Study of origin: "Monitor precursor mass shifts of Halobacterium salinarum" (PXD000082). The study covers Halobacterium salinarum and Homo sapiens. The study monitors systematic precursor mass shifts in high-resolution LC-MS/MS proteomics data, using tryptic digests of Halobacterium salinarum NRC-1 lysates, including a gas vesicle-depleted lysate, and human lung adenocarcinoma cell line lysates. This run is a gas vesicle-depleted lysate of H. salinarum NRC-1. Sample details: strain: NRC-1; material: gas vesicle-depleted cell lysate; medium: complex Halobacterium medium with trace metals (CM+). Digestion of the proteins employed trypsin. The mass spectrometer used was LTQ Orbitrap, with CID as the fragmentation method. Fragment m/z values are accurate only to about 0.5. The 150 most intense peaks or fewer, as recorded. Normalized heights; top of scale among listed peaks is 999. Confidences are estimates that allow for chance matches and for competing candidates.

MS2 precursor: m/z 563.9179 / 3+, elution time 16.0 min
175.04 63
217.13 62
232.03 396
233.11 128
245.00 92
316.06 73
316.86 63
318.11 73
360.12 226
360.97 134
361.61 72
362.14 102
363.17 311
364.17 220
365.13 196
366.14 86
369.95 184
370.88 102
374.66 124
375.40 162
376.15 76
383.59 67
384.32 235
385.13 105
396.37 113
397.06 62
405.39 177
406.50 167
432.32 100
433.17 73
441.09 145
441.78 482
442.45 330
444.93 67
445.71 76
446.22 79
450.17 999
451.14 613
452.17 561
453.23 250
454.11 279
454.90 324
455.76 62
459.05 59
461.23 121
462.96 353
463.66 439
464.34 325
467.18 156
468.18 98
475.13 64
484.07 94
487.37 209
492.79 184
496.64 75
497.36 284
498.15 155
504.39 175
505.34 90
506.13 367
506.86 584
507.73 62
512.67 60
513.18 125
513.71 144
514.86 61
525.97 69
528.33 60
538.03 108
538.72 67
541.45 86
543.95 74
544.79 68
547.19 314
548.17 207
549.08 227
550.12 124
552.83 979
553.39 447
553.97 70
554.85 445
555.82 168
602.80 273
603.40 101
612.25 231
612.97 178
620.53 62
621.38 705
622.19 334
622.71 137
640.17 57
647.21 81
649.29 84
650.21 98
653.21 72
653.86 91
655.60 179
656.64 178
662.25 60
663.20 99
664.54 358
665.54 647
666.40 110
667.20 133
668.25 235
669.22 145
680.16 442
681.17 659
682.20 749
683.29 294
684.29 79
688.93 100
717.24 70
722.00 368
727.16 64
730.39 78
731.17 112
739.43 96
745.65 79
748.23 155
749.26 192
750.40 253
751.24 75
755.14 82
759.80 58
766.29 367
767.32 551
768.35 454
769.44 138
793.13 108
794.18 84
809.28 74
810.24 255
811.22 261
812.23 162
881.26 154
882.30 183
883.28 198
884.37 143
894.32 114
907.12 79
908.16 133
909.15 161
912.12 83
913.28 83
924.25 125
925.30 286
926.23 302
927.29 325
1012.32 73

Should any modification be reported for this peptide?
No, there is none to report.

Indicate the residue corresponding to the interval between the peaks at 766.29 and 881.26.
A gap of 114.97 fits aspartate (D), residue mass 115.03.

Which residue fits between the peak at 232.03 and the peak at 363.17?
Observed 131.14, residue mass 131.04, matched to methionine (M).

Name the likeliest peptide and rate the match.
TEHVVTVDEDDSMGR
P(correct): 0.99

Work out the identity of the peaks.
175.04 y1, 232.03 y2, 363.17 y3, 383.59 b7^2, 405.39 y7^2, 441.09 b8^2, 450.17 y4, 462.96 y8^2, 467.18 b4, 506.13 b9^2, 649.29 b6-H2O, 664.54 b12^2, 667.20 b6, 680.16 y6, 766.29 b7, 809.28 y7, 881.26 b8, 924.25 y8

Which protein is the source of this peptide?
CBS domain protein (VNG_1663C, Q9HPF4, Halobacterium salinarum), residues 129 to 143.

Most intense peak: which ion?
Peak at m/z 450.17, assigned y4: the last 4 residues (SMGR), charge 1+.

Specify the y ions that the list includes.
y1, y2, y3, y4, y6, y7 and y8.